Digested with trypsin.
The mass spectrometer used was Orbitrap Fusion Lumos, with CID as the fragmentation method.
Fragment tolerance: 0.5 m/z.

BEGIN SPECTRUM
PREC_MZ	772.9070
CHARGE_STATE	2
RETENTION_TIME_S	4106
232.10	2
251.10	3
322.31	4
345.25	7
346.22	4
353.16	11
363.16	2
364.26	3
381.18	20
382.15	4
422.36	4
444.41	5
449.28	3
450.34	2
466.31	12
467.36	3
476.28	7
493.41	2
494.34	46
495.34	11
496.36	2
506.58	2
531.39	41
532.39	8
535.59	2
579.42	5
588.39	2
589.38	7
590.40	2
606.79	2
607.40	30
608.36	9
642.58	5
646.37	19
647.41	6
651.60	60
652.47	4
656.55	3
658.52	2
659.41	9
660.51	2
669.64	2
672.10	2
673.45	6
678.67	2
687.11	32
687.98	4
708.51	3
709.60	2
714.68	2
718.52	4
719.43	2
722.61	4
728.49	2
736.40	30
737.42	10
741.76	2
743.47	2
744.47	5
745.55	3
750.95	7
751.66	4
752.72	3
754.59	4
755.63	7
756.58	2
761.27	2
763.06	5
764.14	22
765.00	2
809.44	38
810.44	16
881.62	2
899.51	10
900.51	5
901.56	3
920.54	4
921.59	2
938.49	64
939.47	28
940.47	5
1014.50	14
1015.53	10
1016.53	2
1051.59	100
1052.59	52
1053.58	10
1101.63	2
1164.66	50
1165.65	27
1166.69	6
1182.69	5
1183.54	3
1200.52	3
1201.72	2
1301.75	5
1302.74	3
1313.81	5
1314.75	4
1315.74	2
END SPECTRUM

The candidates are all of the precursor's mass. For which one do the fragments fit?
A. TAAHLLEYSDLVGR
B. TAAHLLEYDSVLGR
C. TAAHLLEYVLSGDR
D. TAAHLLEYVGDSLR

B. Tally of matched b and y ions: 20 for A, 23 for B, 15 for C and 15 for D.

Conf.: 99%
Matched peaks:
mz,ion
1051.59,y9
938.49,y8
651.60,y11^2
1052.59,y9 13C
1164.66,y10
494.34,b5
531.39,y5
809.44,y7
687.11,y12^2
736.40,b7
607.40,b6
939.47,y8 13C
1165.65,y10 13C
764.14,parent-H2O^2
381.18,b4
646.37,y6
810.44,y7 13C
1014.50,b9
466.31,a5
495.34,b5 13C
353.16,a4
737.42,b7 13C
1015.53,b9 13C
899.51,b8
608.36,b6 13C
532.39,y5 13C
476.28,b5-H2O
589.38,b6-H2O
345.25,y3
647.41,y6 13C
1182.69,b11-H2O
579.42,a6
1313.81,b12
444.41,y4
900.51,b8 13C
1301.75,y11
382.15,b4 13C
1314.75,b12 13C
718.52,b7-H2O
920.54,y8-H2O
1183.54,b11-H2O 13C
1302.74,y11 13C
363.16,b4-H2O
921.59,y8-H2O 13C
1101.63,b10